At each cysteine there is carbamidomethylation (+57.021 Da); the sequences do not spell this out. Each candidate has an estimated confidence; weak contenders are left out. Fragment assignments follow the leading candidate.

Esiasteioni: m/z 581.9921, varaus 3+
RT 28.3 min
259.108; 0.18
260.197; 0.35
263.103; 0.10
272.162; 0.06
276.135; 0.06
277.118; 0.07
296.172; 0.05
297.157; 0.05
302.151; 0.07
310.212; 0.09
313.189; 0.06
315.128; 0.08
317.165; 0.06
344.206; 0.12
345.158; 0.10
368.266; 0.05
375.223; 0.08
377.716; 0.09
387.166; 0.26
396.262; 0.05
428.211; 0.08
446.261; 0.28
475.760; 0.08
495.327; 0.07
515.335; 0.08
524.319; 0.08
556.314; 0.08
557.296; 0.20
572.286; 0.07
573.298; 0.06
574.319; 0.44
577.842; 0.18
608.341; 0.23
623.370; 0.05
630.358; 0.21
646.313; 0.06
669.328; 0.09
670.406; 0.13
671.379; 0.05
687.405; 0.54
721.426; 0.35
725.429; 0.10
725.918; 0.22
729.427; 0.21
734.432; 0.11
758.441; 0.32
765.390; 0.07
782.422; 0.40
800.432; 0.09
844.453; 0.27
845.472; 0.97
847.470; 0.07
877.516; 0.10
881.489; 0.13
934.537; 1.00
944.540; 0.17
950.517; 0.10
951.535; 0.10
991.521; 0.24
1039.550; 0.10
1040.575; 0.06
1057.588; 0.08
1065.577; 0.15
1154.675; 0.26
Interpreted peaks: b2-H2O (259.11); y2 (260.20); int(SAL) (272.16); int(FQ) (276.14); b2 (277.12); int(PLV) (310.21); int(ALQ) (313.19); int(QAD) (315.13); y6 2+ (344.21); y3 (375.22); b3-H2O (387.17); int(GKPL) (396.26); int(LQAD) (428.21); y4 (446.26); y5-H2O (556.31); y5-NH3 (557.30); b5-H2O (572.29); y5 (574.32); y11 2+ (577.84); b6-H2O (669.33); y13 2+ (670.41); y6 (687.41); y14-H2O 2+ (725.43); y14-NH3 2+ (725.92); y14 2+ (734.43); y7 (758.44); b7-H2O (782.42); b7 (800.43); y8 (845.47); b8-H2O (881.49); y9 (944.54); b10-H2O (1039.55); y11 (1154.68)
Candidate sequences:
  EFQGKPLVSALQADLK (confidence 0.99)
Modifications: none
Formula: C79H130N20O24
Intensity explained: 60%
Observed mass: 1742.954 Da

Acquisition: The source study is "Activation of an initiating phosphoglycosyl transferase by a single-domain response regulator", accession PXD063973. Sample species: Myxococcus xanthus DK 1622. Sample conditions: strain: DK1622 background; material: cells. Digestion enzyme: trypsin. Spectra were acquired by HCD fragmentation; the instrument was Orbitrap Exploris 480.